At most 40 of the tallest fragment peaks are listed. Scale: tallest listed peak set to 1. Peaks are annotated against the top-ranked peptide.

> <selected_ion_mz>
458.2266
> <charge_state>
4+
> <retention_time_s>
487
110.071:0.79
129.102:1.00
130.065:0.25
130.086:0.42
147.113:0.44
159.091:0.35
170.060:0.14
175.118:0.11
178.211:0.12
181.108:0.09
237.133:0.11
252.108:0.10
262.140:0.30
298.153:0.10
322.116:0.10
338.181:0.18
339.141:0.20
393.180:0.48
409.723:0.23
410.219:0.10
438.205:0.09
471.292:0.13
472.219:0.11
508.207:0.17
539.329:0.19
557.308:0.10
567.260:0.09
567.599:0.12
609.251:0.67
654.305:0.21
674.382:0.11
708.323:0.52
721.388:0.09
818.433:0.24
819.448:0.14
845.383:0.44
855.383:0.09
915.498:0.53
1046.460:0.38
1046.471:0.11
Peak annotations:
147.11 y1
262.14 y2
393.18 y3
508.21 y4
609.25 y5
708.32 y6
845.38 y7
1046.46 y9
557.31 b4
129.10 y1-H2O
130.09 y1-NH3
237.13 internal HV
252.11 internal NH
338.18 internal HVT
339.14 internal SNH
110.07 imm H
159.09 imm W
Best candidate: IKWENLSNHVTDMDK
Est. probability: 0.99
Calculated mass: 1828.8778 Da
Intensity explained: 65%
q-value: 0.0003

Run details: Recorded for this sample: material: cells. Protein cleavage by trypsin. Spectra from Orbitrap Fusion Lumos.